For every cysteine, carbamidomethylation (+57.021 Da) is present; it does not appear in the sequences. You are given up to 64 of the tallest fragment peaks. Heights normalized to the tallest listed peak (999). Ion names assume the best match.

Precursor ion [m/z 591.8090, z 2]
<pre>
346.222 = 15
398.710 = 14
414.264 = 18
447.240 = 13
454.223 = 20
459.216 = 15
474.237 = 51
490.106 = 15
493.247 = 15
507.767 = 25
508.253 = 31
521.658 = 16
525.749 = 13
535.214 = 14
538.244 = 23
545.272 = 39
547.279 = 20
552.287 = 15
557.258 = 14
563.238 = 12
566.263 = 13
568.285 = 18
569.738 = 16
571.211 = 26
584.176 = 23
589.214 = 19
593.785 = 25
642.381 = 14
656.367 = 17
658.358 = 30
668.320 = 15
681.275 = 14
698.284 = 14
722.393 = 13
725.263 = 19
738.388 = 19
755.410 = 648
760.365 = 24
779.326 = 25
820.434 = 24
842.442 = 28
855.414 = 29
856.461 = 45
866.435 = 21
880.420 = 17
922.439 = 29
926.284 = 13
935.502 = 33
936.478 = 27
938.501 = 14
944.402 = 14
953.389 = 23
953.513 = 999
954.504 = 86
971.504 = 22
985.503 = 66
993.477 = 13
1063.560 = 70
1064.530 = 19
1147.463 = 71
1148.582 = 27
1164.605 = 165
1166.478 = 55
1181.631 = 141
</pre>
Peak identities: 474.237 is y5+; 545.272 is y6+; 658.358 is y7+; 755.410 is y8+; 856.461 is y9+; 953.513 is y10+; 738.388 is y8-NH3+; 935.502 is y10-H2O+; 936.478 is y10-NH3+; 1063.560 is y11-H2O+; 1064.530 is y11-NH3+
Candidate: TQPTPLAAGGNR, 99%
Mods: none
Monoisotopic mass: 1181.6153 Da
Precursor error: -10.0 ppm
Bonds covered: 6 of 11
Source protein: C2H2-type domain-containing protein (PDIGIT_LOCUS291, A0A9W4XCZ1)
Residues: 111-122
Taxon: Periconia digitata
Neutral mass: 1181.603 Da
Order taken from the database: T1-Q2, A8-R12

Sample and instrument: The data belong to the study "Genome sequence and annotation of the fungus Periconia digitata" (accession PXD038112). The sample was prepared from Periconia digitata. The protease here was trypsin. The instrument used was timsTOF Pro.